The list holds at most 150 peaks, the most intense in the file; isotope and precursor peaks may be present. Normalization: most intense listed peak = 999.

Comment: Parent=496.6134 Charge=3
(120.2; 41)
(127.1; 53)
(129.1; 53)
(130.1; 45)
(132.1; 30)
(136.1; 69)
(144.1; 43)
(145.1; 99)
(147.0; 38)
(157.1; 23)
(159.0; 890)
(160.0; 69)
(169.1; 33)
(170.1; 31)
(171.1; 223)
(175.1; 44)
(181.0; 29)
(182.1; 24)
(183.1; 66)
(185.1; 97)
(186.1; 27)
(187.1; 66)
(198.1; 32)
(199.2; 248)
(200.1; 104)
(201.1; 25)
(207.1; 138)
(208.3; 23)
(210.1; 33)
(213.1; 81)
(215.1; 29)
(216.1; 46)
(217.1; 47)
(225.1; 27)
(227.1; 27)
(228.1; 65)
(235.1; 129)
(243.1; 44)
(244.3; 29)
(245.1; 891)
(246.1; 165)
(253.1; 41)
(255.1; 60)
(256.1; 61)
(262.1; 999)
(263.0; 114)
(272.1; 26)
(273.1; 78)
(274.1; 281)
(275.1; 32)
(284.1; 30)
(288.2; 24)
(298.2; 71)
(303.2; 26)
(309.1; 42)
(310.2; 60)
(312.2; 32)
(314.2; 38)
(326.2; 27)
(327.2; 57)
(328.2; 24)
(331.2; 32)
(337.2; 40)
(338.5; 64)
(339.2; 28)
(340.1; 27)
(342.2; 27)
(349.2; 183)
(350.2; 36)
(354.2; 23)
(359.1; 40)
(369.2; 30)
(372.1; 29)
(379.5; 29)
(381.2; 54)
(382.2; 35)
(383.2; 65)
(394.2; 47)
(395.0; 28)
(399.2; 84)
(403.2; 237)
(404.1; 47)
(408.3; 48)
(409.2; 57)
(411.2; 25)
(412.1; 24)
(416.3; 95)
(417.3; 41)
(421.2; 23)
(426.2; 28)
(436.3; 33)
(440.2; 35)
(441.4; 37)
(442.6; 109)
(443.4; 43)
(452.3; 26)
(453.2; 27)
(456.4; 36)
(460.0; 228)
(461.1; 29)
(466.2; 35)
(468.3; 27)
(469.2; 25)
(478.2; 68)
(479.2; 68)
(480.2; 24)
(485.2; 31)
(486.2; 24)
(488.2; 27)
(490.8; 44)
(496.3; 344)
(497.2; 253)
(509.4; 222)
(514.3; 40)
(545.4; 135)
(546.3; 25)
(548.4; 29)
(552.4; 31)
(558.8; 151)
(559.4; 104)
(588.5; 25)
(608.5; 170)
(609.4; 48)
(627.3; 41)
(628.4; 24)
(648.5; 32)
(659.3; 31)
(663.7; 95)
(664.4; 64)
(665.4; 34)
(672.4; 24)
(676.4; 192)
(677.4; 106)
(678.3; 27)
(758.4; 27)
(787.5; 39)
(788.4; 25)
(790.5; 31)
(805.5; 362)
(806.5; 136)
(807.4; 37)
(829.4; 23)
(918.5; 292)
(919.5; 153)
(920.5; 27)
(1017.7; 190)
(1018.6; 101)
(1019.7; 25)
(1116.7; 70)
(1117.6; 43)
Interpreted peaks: 303.2 is y2 +RK, 416.3 is y3 +L, 545.4 is y4 +E, 676.4 is y5 +M, 805.5 is y6 +E, 403.2 is y6^2, 918.5 is y7 +I, 460.0 is y7^2, 1017.7 is y8 +V, 509.4 is y8^2, 1116.7 is y9 +V, 558.8 is y9^2, 608.5 is y10^2 +V, 145.1 is b2 +GS, 273.1 is b3 +Q, 372.1 is b4 +V, 399.2 is y3-NH3, 663.7 is y11-H2O^2, 245.1 is a3, 546.3 is y4 iso1, 677.4 is y5 iso1, 806.5 is y6 iso1, 919.5 is y7 iso1, 1018.6 is y8 iso1, 1117.6 is y9 iso1
Top candidate: GSQVVVIEMELRK (confident)
Chemical formula: C64H114N18O20S | Calculated mass: 1486.8177 Da | Explained intensity: 33% | Backbone bonds with an ion: 10 of 12 | Protein's organism: Mus musculus | Precursor neutral mass: 1486.818 Da

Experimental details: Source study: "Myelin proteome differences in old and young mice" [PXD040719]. The sample was prepared from Mus musculus. Sample conditions: strain: C57BL/6J; material: sciatic nerve myelin fraction (pooled nerves); extract: myelin isolated by sucrose gradient ultracentrifugation. Protein digestion was performed with trypsin. How were the spectra acquired? On Orbitrap Fusion Lumos, using HCD. Fragment masses are of low resolution, good to about 0.5 m/z.